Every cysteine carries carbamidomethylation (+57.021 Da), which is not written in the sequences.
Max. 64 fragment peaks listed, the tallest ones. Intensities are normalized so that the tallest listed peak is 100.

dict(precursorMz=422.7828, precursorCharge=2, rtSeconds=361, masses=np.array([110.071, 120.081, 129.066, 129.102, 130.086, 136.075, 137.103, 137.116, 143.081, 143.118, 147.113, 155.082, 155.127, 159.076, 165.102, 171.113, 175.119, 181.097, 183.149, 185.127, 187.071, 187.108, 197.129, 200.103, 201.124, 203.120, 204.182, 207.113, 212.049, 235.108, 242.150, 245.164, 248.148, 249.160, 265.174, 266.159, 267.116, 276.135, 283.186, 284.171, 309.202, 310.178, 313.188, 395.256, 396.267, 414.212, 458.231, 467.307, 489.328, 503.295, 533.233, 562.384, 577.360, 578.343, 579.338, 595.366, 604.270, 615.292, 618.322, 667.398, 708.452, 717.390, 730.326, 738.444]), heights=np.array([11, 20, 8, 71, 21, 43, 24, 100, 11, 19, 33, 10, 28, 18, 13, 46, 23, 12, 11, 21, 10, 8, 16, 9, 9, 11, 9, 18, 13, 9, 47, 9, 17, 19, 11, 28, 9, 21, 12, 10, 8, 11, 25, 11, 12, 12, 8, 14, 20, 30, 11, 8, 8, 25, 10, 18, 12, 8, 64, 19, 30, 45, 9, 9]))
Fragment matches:
y1-H2O	137.116
y1	155.127
y2-H2O	265.174
y2-NH3	266.159
y2	283.186
y3	396.267
y4	467.307
b5	562.384
y5-NH3	578.343
y5	595.366
y6	708.452
Interpretation: K(+8)IQALQK(+8)
How sure: 0.90
PTMs: a heavy SILAC label on K1 and a heavy SILAC label on K7
Calculated mass: 843.5513 Da
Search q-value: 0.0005
Observed mass: 843.551 Da

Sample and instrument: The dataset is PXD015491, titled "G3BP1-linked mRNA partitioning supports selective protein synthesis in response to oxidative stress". Material from Homo sapiens was analysed. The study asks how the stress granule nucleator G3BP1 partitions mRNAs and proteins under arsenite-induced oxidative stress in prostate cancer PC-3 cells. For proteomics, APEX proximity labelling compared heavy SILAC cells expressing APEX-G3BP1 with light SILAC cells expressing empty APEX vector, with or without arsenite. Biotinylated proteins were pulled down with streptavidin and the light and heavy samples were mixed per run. The sample: strain: PC-3; material: cells; extract: streptavidin pull-down of APEX-biotinylated proteins; silac mix: light empty-vector APEX control and heavy APEX-G3BP1. Digest: trypsin. Note that the data were acquired on Orbitrap Fusion Lumos with HCD fragmentation.